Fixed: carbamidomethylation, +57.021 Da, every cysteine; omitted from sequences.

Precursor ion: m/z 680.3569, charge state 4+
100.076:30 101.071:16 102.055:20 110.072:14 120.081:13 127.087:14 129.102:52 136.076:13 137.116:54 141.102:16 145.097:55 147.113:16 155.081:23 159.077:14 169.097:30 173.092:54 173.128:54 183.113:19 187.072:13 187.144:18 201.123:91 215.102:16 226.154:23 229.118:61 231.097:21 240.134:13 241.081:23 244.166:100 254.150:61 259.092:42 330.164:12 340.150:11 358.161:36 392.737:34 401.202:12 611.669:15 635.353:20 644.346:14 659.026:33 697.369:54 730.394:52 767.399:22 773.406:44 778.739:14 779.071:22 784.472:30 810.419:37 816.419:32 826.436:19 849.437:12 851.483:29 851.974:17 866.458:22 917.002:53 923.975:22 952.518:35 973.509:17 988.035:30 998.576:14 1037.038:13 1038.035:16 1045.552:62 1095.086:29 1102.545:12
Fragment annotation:
* 244.166 = y2
* 201.123 = TV internal
* 1045.552 = y19^2
* 254.150 = b3-H2O
* 229.118 = VE internal
* 145.097 = a2
* 697.369 = y19^3
* 173.092 = b2
* 173.128 = TV-CO internal
* 917.002 = y16^2
* 129.102 = y1-H2O
* 730.394 = y20^3
* 773.406 = y21^3
* 259.092 = EE internal
* 358.161 = VEE internal
* 952.518 = y17^2
* 392.737 = y7^2
* 659.026 = y18^3
* 816.419 = y22^3
* 988.035 = y18^2
* 784.472 = y7
* 1095.086 = y20^2
* 851.483 = y15^2
* 226.154 = y2-H2O
* 241.081 = EE-H2O internal
* 155.081 = b2-H2O
* 231.097 = EE-CO internal
* 102.055 = E immonium
* 635.353 = y17^3
* 183.113 = TV-H2O internal
* 215.102 = VD internal
* 147.113 = y1
* 611.669 = y16^3
* 159.077 = DA-CO internal
* 998.576 = y9
* 110.072 = H immonium
* 187.072 = DA internal
* 1037.038 = y19-NH3^2
* 849.437 = y23^3
* 330.164 = TVE internal
* 401.202 = b4
* 340.150 = VEE-H2O internal
Top hit: ATVEEVDAAMNARPHKVDGRVVEPK, very strong, 99%
Theoretical neutral mass: 2717.3919 Da
Precursor mass error: +2.4 ppm
Cleavages seen: 13 of 24
Residues the ladder does not order: A1-T2, N11-K16, V17-D18, G19-E23

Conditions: In terms of species, the sample is from Homo sapiens. Recorded for this sample: strain: MCF-7; material: cell lysate; method: SILAC, Q Exactive; silac pair: MCF-7 vs MCF-7 control. MS/MS fragmentation: HCD.